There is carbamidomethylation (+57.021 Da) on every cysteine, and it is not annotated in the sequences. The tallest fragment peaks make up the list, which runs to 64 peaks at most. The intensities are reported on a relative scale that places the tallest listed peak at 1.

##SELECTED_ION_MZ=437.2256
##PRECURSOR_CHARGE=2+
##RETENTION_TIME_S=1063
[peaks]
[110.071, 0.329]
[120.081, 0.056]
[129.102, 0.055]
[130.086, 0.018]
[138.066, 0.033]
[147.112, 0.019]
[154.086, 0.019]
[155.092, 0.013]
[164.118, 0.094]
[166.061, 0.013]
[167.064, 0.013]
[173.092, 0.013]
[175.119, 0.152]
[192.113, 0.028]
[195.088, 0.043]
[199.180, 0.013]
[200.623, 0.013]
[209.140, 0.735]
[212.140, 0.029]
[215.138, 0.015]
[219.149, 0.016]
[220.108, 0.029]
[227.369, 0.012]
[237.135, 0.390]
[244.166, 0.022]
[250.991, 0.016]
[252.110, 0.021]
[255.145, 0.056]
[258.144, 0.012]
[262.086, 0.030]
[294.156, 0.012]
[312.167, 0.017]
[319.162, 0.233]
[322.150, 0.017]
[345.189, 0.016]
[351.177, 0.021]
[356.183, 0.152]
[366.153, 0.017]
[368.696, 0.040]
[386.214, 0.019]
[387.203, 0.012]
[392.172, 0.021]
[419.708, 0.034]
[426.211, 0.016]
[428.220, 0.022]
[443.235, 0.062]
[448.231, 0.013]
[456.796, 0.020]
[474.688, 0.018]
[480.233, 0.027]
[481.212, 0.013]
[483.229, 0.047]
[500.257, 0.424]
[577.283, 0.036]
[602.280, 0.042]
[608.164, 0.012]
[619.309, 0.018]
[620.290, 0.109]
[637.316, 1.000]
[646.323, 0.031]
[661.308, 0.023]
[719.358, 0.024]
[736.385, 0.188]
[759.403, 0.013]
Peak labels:
110.071  Imm-H
175.119  y1
195.088  int HG
209.140  a2
237.135  b2
252.110  int HGG
255.145  y2-NH3
294.156  int VHG
312.167  y3-NH3
319.162  y7++
351.177  int VHGG
356.183  b3-H2O
368.696  y8++
386.214  y4
426.211  y5-NH3
428.220  p-H2O++
443.235  y5
483.229  y6-NH3
500.257  y6
602.280  b7
620.290  y7-NH3
637.316  y7
719.358  y8-NH3
736.385  y8
Proposed peptide: HVHGGGGPR - 99%
Modified residues: none | Molecular formula: C36H56N16O10 | Monoisotopic mass: 872.4365 Da | Share of listed intensity explained: 82% | Bond coverage: 7 of 8 | Protein match: Basement membrane-specific heparan sulfate proteoglycan core protein (HSPG2, P98160) | Taxon: Homo sapiens | Precursor neutral mass: 872.437 Da | Order taken from the database: none

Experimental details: Sample from Homo sapiens. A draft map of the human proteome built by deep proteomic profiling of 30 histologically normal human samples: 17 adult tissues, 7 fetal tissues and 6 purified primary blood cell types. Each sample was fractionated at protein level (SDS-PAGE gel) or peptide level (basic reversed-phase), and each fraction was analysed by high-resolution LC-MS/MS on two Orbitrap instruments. Experimental condition: clinical group: histologically normal; time: adult; material: ovary; extract: basic reversed-phase peptide fractionation; method: basic reversed-phase fractionation, LTQ Orbitrap Elite; fraction: 06. Ions fragmented via HCD.